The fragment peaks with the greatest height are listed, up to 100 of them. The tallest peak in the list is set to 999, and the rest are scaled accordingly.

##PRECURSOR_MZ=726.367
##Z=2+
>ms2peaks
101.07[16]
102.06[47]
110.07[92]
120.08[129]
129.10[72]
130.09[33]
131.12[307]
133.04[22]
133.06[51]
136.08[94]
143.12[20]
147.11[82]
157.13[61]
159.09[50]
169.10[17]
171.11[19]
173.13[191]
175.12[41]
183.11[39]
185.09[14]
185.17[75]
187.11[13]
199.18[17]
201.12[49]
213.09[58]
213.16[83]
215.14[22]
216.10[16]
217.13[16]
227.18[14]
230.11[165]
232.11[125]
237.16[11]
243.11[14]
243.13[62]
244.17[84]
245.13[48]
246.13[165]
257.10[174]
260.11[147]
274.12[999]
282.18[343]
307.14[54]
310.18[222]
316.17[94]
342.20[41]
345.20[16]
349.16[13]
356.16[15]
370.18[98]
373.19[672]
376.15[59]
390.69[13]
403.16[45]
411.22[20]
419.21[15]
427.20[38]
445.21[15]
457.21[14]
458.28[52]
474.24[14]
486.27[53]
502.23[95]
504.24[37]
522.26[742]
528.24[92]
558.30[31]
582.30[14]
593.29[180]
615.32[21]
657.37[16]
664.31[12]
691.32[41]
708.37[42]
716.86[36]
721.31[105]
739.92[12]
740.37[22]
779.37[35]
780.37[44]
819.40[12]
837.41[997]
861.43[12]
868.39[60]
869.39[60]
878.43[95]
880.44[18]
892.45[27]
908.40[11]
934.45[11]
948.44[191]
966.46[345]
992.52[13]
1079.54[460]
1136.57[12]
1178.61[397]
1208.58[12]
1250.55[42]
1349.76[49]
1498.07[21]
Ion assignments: 147.11: y1; 310.18: y2; 522.26: y4; 593.29: y5; 837.41: y7; 419.21: y7^2+; 966.46: y8; 1079.54: y9; 1178.61: y10; 274.12: b2; 373.19: b3; 486.27: b4; 615.32: b5; 129.10: y1-18; 130.09: y1-17; 504.24: y4-18; 819.40: y7-18; 948.44: y8-18; 246.13: a2; 345.20: a3; 458.28: a4; 169.10: int. AP; 185.09: int. PD-28; 185.17: int. VI-28; 213.09: int. PD; 213.16: int. VI; 215.14: int. IE-28; 217.13: int. PF-28; 232.11: int. C[+57.0215]V-28; 243.13: int. IE; 245.13: int. PF; 260.11: int. C[+57.0215]V; 316.17: int. PFA; 376.15: int. PDY; 502.23: int. C[+57.0215]VIE; 528.24: int. PFAPD; 102.06: imm(E); 120.08: imm(F); 133.04: imm(C(cam)); 136.08: imm(Y)
What it could be:
  LC[+57.0215]VIEPFAPDYK (confident, 99%)
Order taken from the database: L1-C2, P6-F7, P9-D10

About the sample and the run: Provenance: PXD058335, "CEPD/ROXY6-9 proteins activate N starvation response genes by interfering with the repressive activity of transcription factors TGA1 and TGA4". Taxon: Arabidopsis thaliana. Sample details: strain: Col-0; material: root; treatment: biotin 150 µM, 1 h; extract: streptavidin pull-down of biotinylated proteins. The enzyme used for digestion was trypsin. Tandem mass spectra were obtained on Q Exactive HF. Fragments with a clear isotope pattern were recalculated as singly charged ions.